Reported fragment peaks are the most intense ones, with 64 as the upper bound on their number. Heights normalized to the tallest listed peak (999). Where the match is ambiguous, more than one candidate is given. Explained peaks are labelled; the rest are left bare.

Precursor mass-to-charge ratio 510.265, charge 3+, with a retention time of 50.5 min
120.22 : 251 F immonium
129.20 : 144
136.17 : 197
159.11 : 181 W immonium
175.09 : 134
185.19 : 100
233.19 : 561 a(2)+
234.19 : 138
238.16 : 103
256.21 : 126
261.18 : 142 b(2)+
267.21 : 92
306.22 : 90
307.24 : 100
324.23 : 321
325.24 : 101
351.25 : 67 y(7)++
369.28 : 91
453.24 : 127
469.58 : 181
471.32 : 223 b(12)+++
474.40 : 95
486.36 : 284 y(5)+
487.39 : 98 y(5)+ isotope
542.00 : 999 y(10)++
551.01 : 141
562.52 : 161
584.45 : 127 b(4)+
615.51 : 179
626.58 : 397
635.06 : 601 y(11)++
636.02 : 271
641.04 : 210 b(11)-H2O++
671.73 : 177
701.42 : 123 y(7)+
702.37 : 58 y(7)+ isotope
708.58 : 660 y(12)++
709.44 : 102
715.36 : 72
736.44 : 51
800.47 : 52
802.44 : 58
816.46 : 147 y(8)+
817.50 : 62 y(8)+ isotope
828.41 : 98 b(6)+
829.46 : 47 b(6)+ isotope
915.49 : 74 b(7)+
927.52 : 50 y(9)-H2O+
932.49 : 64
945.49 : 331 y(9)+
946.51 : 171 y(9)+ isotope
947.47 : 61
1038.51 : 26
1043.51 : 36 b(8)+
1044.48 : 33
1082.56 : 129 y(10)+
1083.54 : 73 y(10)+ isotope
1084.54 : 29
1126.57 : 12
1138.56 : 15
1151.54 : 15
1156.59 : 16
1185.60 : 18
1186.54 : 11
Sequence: LFWHEDSKPGTLV [near certain, 99%]
Formula: C72H105N17O20; Calculated mass: 1527.7722 Da; Cleavages seen: 9 of 12; Protein's organism: Mus musculus; Order not shown by the fragments: P9-L12

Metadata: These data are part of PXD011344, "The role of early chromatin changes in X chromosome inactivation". The origin of the sample is Mus musculus. Recorded for this sample: strain: TX1072 female embryonic stem cell line or derived clone; material: embryonic stem cell nuclear extract; extract: anti-FLAG immunoprecipitation, on-bead digest. Protease: trypsin. Peptides were fragmented with HCD and the spectra were recorded on Orbitrap Fusion. MS2 resolution: low (0.5 m/z tolerance).